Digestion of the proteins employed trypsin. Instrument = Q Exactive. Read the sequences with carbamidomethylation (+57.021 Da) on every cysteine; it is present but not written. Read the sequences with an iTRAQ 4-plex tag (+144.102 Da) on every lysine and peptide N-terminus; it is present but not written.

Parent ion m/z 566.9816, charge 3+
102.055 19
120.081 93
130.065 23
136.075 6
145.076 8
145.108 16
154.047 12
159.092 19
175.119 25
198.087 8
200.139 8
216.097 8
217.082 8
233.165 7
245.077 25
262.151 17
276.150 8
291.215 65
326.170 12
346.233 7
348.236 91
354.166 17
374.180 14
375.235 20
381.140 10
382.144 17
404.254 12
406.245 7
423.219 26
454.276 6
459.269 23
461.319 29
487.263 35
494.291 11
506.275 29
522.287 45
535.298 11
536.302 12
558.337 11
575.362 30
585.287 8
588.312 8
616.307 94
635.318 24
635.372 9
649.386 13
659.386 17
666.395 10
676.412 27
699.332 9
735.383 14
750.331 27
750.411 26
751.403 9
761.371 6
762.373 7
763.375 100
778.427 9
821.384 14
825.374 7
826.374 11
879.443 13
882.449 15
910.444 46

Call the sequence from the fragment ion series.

For the precursor at m/z 566.9816 in charge state 3+, the neutral mass is 1697.923 Da.

y-ion series, C-terminus onward, starting at 19.018 (water plus a proton):
y1 291.215: +272.197 = K(+144.10)
y2 348.236: +57.021 = G
y3 461.319: +113.083 = L/I
y4 575.362: +114.043 = N
y5 676.412: +101.050 = T
Between the last y ion and the whole peptide (MH+): 1022.52 = a gap that this step does not resolve

For the b series, read from the N-terminus and start from a proton (1.007):
b2 374.180: +373.173 = perhaps D + N, after taking off the terminal +144.10 (order unknown)
b3 487.263: +113.083 = L/I
b4 616.307: +129.044 = E
b5 763.375: +147.068 = F
b6 910.444: +147.069 = F

The complement of y 676.412 lies 113.08 from b 910.444: L/I

The steps fix <373.173>LEFFLTNLGK, where a mass stands for residues that they leave open. Mass does not tell L from I, so L stands for either.

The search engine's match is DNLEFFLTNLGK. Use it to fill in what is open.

373.173 Da is [+144.1021]-DN, whose residues add up to 373.172.
The whole peptide comes to 1697.923 Da, against 1697.923 measured.

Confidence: almost certain
Peak assignments:
102.055  imm E
120.081  imm F
145.108  tag ion
198.087  int. TN-H2O
216.097  int. TN
291.215  y1
348.236  y2
374.180  b2
459.269  a3
461.319  y3
487.263  b3
558.337  y4-NH3
575.362  y4
588.312  a4
616.307  b4
659.386  y5-NH3
676.412  y5
735.383  a5
763.375  b5
882.449  a6
910.444  b6